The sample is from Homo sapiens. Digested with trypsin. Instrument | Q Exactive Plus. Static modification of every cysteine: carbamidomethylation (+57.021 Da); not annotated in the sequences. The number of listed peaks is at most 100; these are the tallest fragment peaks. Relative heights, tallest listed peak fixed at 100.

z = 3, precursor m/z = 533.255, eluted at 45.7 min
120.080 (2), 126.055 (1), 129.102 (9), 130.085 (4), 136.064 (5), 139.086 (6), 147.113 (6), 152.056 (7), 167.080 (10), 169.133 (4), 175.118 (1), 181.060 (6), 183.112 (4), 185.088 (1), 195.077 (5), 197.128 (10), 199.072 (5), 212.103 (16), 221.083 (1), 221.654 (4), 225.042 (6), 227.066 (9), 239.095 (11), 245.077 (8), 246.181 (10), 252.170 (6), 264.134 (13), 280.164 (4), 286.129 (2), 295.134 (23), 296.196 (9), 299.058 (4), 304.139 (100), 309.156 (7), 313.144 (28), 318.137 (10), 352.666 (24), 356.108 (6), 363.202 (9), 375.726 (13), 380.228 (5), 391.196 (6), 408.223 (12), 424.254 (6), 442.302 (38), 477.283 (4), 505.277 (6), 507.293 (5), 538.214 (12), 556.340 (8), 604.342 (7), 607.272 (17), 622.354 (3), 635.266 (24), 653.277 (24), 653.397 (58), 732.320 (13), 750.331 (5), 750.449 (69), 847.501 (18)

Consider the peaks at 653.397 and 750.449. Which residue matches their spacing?
The peaks are 97.052 apart, matching proline (P) with residue mass 97.053.

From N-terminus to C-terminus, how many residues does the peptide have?
It has 14 residues.

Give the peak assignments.
147.113,y1
246.181,y2
442.302,y4
221.654,y4 2+
556.340,y5
653.397,y6
750.449,y7
375.726,y7 2+
847.501,y8
424.254,y8 2+
245.077,b2
129.102,y1-H2O
130.085,y1-NH3
507.293,y10-H3PO4 2+
227.066,b2-H2O
356.108,b3-H2O
653.277,b6-H3PO4
750.331,b7-H3PO4
296.196,internal PVV
309.156,internal PPN
408.223,internal PNPV
505.277,internal PPNPV
604.342,internal PPNPVV

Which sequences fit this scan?
#1 EDEIS[+79.9663]PPPPNPVVK (almost certain, 99%)